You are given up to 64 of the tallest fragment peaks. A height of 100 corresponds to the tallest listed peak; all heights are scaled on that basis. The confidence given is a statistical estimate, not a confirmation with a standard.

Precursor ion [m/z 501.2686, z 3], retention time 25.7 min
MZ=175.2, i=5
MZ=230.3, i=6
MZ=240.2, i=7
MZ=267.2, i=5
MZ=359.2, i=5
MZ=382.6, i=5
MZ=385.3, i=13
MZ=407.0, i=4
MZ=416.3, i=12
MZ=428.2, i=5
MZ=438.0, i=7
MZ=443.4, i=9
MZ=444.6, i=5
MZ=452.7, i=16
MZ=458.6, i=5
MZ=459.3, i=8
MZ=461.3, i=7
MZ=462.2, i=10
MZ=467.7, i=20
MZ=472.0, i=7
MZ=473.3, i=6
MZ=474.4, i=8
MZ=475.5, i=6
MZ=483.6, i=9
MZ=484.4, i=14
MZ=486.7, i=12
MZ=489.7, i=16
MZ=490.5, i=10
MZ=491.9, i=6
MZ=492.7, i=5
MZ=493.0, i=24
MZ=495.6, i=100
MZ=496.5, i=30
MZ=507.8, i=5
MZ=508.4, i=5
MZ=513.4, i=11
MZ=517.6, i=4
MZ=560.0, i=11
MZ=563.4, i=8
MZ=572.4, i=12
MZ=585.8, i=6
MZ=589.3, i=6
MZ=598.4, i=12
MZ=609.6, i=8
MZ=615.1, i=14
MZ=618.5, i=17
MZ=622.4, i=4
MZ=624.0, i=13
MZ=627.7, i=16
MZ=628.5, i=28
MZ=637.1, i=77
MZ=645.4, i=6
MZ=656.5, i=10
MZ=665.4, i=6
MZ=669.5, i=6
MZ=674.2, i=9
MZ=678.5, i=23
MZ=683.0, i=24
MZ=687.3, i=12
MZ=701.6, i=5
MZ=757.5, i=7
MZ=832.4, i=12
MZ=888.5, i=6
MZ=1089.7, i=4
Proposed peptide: TKEEEKEDKPIR
Estimated confidence: secure
Modifications: none; Elemental formula: C63H108N18O24; Explained intensity: 26%; Backbone bonds with an ion: 9 of 11; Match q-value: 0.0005; From protein: 26S proteasome regulatory subunit 7 (PSMC2, A0A6J0TB39); Precursor neutral mass: 1500.784 Da
Peaks accounted for: 637.1 (y10++); 628.5 (y5); 467.7 (y11+++); 385.3 (y3); 572.4 (y9++); 513.4 (y4); 443.4 (y7++ or b11+++); 757.5 (y6); 438.0 (b7++); 230.3 (b2); 175.2 (y1); 359.2 (b3); 507.8 (y8++)

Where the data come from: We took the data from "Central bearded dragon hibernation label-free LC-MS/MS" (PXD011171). This one is from Pogona vitticeps. Peptides were generated by digestion with trypsin. The measurements were made on Orbitrap Fusion Lumos. Expect fragment mass errors of up to 0.5 m/z.